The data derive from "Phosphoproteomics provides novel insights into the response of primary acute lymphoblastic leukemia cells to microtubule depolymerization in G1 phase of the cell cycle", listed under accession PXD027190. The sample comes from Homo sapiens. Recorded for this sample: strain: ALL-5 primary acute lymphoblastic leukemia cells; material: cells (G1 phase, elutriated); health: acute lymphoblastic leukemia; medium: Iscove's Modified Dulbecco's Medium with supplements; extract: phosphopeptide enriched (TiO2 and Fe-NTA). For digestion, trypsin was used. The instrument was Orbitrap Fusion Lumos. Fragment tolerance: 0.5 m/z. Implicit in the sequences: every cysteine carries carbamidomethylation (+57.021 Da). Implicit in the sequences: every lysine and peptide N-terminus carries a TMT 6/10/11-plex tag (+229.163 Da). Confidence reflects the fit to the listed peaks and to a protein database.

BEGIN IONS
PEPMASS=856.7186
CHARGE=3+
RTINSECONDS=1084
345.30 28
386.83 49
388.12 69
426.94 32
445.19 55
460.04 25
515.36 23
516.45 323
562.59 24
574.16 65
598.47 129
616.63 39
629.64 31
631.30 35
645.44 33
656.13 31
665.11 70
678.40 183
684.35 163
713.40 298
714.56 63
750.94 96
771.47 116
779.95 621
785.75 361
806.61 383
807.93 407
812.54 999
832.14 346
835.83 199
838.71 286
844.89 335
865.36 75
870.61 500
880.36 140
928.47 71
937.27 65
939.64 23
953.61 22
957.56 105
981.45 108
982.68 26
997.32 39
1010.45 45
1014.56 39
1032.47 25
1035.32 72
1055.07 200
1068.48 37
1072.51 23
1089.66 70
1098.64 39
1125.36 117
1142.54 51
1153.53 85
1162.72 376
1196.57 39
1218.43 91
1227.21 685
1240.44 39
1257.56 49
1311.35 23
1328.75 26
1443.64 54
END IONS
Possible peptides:
* SAGAPASVSGQDADGSTS[+79.9663]PRSQEP 95%
PTMs: phosphorylation on S18; Error: -0.0 ppm; Share of listed intensity explained: 52%; Cleavages seen: 18 of 23; Source protein: Megakaryocyte-associated tyrosine-protein kinase (MATK, P42679); Residues: 484-507; Order not shown by the fragments: S1-G3, P5-A6, Q11-D12, P19-R20
Peak annotations:
- b3, 445.19
- b4, 516.45
- b6, 684.35
- y6, 713.40
- y6 iso1, 714.56
- b15++, 750.94
- b7, 771.47
- y15++, 806.61
- b17-H2O++, 835.83
- b17++, 844.89
- b8, 870.61
- y7, 880.36
- b9-H2O, 939.64
- b9, 957.56
- y8, 981.45
- b10, 1014.56
- b20++, 1055.07
- y9, 1068.48
- b21-H2O++, 1089.66
- b21++, 1098.64
- y10, 1125.36
- b22-H2O++, 1153.53
- b22++, 1162.72
- b23-H2O++ or b23-NH3++, 1218.43
- b23++, 1227.21
- y11, 1240.44
- b12, 1257.56
- b13, 1328.75
- b14, 1443.64